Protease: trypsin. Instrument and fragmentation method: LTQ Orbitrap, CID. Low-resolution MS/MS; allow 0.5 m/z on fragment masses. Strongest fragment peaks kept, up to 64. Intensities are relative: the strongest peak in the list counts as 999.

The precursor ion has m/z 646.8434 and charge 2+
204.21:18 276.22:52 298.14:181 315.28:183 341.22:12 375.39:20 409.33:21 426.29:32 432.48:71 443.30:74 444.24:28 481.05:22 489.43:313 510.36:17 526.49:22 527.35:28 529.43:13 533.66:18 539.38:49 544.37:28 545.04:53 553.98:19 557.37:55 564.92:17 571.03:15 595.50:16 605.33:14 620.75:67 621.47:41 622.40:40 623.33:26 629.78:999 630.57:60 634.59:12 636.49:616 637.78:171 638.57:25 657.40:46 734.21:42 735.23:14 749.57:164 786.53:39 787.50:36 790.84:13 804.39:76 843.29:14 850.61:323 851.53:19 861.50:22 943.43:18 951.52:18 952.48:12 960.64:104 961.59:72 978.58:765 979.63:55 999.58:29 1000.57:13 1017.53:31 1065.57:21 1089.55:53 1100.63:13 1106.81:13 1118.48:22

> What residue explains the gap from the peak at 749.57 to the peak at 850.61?
The gap amounts to 101.04; the matching residue is threonine (T) at residue mass 101.05.

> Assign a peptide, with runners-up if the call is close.
WQQTLFGGVTR, probability 99%

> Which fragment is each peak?
276.22,y2
298.14,b2-17
315.28,b2
375.39,y3
426.29,b3-17
432.48,y4
443.30,b3
444.24,b3 isotope
489.43,y5
526.49,b4-18
527.35,b4-17
544.37,b4
636.49,y6
637.78,p-18^2
657.40,b5
749.57,y7
786.53,b6-18
804.39,b6
850.61,y8
851.53,y8 isotope
861.50,b7
960.64,y9-18
978.58,y9
979.63,y9 isotope
999.58,b9-18
1017.53,b9